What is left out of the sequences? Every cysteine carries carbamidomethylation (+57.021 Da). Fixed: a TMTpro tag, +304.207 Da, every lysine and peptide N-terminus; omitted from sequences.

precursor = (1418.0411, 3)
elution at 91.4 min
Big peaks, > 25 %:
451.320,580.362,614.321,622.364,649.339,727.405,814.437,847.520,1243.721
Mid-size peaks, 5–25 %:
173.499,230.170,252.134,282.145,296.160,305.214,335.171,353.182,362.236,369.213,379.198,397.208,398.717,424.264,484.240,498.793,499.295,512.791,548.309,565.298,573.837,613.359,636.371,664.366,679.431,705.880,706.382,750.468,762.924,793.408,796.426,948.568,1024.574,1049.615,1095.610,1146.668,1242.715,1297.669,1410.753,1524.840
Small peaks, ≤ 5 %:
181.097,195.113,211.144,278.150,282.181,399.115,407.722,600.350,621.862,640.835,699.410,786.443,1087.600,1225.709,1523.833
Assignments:
451.32	y1 +K
580.36	y2 +E
679.43	y3 +V
750.47	y4 +A
847.52	y5 +P
424.26	y5^2+
948.57	y6 +T
1049.62	y7 +T
1146.67	y8 +P
573.84	y8^2+
1243.72	y9 +P
622.36	y9^2+
362.24	b1 +G
499.30	b2 +H
614.32	b3 +D
727.41	b4 +L
814.44	b5 +S
407.72	b5^2+
1024.57	b7 +PL
512.79	b7^2+
1095.61	b8 +A
548.31	b8^2+
1297.67	b10 +SD
649.34	b10^2+
1410.75	b11 +I
705.88	b11^2+
1523.83	b12 +L
1225.71	y9-H2O
613.36	y9-H2O^2+
796.43	b5-H2O
398.72	b5-H2O^2+
699.41	a4
786.44	a5
195.11	internal PP
211.14	internal PL
278.15	internal PPT-H2O
282.18	internal PLA
296.16	internal PPT
369.21	internal SPLA
397.21	internal PPTT
484.24	internal PLASD
565.30	internal PPTTPA
305.21	intact tag
706.38	b11^2+ M+1
1524.84	b12 M+1
Ranked matches:
- GHDLSPLASDILTNTSGSMDEGDDYLPPTTPAVEK (99%)
Modified residues: only the fixed ones
Elemental formula: C171[13C]14H293N41[15N]4O66S
Explained intensity: 86%
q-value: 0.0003
Protein: Microtubule-associated protein 2 (Map2, P15146)
Protein's organism: Rattus norvegicus
Measured neutral mass: 4251.101 Da

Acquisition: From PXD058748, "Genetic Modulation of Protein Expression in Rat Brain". Source organism: Rattus norvegicus. Sample conditions: material: whole brain. The proteins were cleaved with trypsin. Mass spectrometer: Orbitrap Fusion. Fragmentation method: HCD.